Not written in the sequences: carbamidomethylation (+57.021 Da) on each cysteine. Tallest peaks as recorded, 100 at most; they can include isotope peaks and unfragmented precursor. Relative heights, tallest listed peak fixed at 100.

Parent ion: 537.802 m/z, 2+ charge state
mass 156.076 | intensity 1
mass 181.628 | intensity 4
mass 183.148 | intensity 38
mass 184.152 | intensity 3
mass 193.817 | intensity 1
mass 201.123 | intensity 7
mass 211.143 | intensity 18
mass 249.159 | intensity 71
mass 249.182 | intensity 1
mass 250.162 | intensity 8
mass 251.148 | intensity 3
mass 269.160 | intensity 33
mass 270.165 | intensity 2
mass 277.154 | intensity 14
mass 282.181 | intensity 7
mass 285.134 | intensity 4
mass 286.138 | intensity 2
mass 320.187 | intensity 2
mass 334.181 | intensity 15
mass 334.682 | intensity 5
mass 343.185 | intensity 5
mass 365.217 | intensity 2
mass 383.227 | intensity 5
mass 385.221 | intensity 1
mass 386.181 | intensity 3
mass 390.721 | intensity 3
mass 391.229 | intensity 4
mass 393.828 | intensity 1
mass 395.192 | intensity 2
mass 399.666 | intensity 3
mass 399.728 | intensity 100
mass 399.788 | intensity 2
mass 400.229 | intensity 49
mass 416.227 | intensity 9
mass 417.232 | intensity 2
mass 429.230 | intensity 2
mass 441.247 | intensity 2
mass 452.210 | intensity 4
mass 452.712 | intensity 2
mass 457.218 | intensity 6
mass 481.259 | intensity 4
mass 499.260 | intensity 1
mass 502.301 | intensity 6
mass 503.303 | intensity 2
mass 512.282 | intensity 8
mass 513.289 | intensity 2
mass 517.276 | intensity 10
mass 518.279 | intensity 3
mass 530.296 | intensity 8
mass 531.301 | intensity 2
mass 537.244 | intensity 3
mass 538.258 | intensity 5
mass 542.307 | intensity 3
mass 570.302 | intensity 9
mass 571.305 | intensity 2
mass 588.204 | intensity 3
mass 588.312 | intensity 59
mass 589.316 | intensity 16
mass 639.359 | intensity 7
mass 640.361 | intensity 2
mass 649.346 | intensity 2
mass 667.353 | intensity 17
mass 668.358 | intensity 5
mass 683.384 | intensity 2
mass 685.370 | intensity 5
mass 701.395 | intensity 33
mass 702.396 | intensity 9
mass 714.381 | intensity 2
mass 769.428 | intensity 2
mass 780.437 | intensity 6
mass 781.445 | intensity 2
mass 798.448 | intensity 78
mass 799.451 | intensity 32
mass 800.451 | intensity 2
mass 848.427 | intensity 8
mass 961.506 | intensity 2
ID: LYPLATFHL
Probability: 0.99
Cleavages seen: 7 of 8 | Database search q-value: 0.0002 | From protein: V-type proton ATPase subunit d (VMA6, P32366) | Taxon: Saccharomyces cerevisiae
What each peak is: 183.148 is internal PL-CO; 184.152 is internal PL-CO iso1; 211.143 is internal PL; 249.159 is a(2); 250.162 is a(2) iso1; 251.148 is y(2)-H2O; 269.160 is y(2); 270.165 is y(2) iso1; 277.154 is b(2); 282.181 is internal PLA; 285.134 is internal FH; 286.138 is internal FH iso1; 383.227 is internal PLAT; 386.181 is internal TFH; 390.721 is y(7)-H2O++; 399.728 is y(7)++; 400.229 is y(7)++ iso1; 416.227 is y(3); 417.232 is y(3) iso1; 457.218 is internal ATFH; 481.259 is y(8)++; 499.260 is y(4)-H2O; 517.276 is y(4); 518.279 is y(4) iso1; 530.296 is internal PLATF; 531.301 is internal PLATF iso1; 570.302 is y(5)-H2O; 571.305 is y(5)-H2O iso1; 588.312 is y(5); 589.316 is y(5) iso1; 667.353 is internal PLATFH; 668.358 is internal PLATFH iso1; 683.384 is y(6)-H2O; 701.395 is y(6); 702.396 is y(6) iso1; 780.437 is y(7)-H2O; 781.445 is y(7)-H2O iso1; 798.448 is y(7); 799.451 is y(7) iso1; 800.451 is y(7) iso2; 961.506 is y(8)

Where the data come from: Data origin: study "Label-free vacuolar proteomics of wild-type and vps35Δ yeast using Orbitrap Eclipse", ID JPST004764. Organism of origin: Saccharomyces cerevisiae. Recorded for this sample: strain: BY4741; material: isolated vacuoles; genotype: wild type; time: stationary phase. The protease used was trypsin. Data were collected with HCD fragmentation on Orbitrap Eclipse.